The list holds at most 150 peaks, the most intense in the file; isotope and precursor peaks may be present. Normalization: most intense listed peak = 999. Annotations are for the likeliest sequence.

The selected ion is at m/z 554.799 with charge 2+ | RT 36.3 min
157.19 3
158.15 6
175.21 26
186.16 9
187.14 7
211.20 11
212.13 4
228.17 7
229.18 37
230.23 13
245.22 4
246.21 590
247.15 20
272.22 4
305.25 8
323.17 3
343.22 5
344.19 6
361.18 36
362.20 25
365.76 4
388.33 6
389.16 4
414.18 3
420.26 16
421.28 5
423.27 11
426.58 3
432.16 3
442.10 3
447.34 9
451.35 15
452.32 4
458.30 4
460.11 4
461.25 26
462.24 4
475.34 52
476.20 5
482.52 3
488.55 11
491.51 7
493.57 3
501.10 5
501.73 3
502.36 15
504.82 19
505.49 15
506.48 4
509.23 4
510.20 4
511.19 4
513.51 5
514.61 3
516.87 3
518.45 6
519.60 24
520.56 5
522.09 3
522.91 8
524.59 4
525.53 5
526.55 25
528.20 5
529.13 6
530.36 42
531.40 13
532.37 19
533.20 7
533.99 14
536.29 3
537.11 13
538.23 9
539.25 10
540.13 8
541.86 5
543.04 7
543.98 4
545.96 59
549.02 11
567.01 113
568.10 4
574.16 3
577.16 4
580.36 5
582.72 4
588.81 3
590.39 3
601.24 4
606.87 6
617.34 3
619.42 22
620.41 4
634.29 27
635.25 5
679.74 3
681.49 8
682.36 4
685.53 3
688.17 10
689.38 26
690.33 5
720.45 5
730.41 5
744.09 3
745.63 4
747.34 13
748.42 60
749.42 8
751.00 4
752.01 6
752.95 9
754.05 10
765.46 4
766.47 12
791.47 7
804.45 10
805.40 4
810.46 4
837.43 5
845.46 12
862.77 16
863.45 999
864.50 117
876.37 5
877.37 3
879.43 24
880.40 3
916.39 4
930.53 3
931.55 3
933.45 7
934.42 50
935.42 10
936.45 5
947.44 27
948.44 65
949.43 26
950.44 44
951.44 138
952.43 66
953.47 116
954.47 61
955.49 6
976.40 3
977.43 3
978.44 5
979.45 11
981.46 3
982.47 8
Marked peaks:
* 175.21 = y1
* 229.18 = y2-17
* 246.21 = y2
* 361.18 = y3
* 362.20 = b1
* 475.34 = b2
* 476.20 = b2 13C
* 545.96 = precursor-18(2+)
* 619.42 = b4
* 620.41 = b4 13C
* 634.29 = y6
* 635.25 = y6 13C
* 748.42 = b5
* 749.42 = b5 13C
* 863.45 = b6
* 864.50 = b6 13C
* 934.42 = b7
* 935.42 = b7 13C
Assignment: [TMTpro]-GIGSEDAR
Chance of being right: 99%
Modified residues: a TMTpro tag on the N-terminus
Matched intensity: 57%
Bond coverage: 6 of 7
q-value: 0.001
Protein: Craniofacial development protein 1 (CFDP1, Q9UEE9)
Location: 99-106
Organism: Homo sapiens
Measured neutral mass: 1107.583 Da
Order not fixed by the main ion series: G3-S4

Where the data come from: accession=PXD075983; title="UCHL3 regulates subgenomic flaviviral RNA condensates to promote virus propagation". Organism of origin: Homo sapiens. The study asks which host proteins associate with Zika virus subgenomic flaviviral RNA (sfRNA) during infection. HEK293 cells expressing a BoxB-tagged sfRNA or a control RNA motif together with the BASU biotin ligase were infected with Zika virus or mock-infected, and biotinylated proteins were captured on streptavidin and quantified by isobaric-labelled LC-MS/MS. Recorded for this sample: strain: HEK293; material: streptavidin pulldown of cell lysate; extract: biotinylated proteins (BASU proximity labelling, streptavidin enrichment); mixed conditions: ZIKV sfRNA-BoxB or control RNA motif, Zika virus or mock infection. Digestion was done with trypsin. Instrument: Q Exactive HF, CID. The fragment scans are low resolution (about ±0.5 m/z).